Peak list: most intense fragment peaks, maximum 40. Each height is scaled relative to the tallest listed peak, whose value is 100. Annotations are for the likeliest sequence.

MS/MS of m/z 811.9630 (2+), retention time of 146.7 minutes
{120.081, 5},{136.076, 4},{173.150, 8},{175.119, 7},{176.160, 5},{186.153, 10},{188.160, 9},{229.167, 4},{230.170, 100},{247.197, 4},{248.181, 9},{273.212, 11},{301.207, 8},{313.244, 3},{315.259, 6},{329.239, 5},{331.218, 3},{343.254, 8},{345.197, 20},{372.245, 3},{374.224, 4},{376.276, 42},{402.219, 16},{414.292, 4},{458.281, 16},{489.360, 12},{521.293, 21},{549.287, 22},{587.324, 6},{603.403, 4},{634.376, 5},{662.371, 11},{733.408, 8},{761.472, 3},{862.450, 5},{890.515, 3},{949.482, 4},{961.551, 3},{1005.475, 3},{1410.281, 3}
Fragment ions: 376.276 -> y1+, 489.360 -> y2+, 603.403 -> y3+, 761.472 -> y5+, 890.515 -> y6+, 961.551 -> y7+, 345.197 -> b1+, 402.219 -> b2+, 549.287 -> b3+, 662.371 -> b4+, 733.408 -> b5+, 862.450 -> b6+, 949.482 -> b7+, 374.224 -> a2+, 521.293 -> a3+, 634.376 -> a4+, 120.081 -> imm(F), 230.170 -> intact tag
Possible sequences:
1. [TMT6plex]-DGFLAESANIK[TMT6plex]: 99%
Chemical formula: C67[13C]8H121N15[15N]2O22; Precursor error: +2.1 ppm; Share of listed intensity explained: 67%; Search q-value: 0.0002; Observed mass: 1621.911 Da; Stretches of unproven order: none

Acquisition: Organism of origin: Emiliania huxleyi. Digestion protease: trypsin. The spectra come from Q Exactive HF, and fragmentation was by HCD.